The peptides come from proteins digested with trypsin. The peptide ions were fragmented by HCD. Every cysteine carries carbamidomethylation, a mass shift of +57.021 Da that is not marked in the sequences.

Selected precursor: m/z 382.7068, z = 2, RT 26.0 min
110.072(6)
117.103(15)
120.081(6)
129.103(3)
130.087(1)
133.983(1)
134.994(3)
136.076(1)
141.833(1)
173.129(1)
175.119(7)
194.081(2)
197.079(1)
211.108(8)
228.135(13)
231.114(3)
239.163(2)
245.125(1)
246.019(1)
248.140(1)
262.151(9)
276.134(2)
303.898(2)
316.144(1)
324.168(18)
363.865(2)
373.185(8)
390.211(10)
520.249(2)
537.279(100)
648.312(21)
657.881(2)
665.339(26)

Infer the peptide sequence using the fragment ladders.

The precursor at m/z 382.7068, charge 2+, has a neutral mass of 763.399 Da.

y ladder as read from the C-terminus, with water plus a proton (19.018) as the base:
y1 175.119: +156.101 = R
y2 262.151: +87.032 = S
y3 390.211: +128.060 = Q
y4 537.279: +147.068 = F
y5 665.339: +128.060 = Q
What is left from the last y ion to MH+: 99.07 = V

Peptide match VQFQSR; calc. mass 763.398 Da.

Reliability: 99%
Fragment matches: imm(F) 120.081, y1 175.119, b2-NH3 211.108, b2 228.135, y2-NH3 245.125, internal-QF-CO 248.140, y2 262.151, internal-QF 276.134, y5-H2O^2 324.168, y3-NH3 373.185, y3 390.211, y4-NH3 520.249, y4 537.279, y5-NH3 648.312, y5 665.339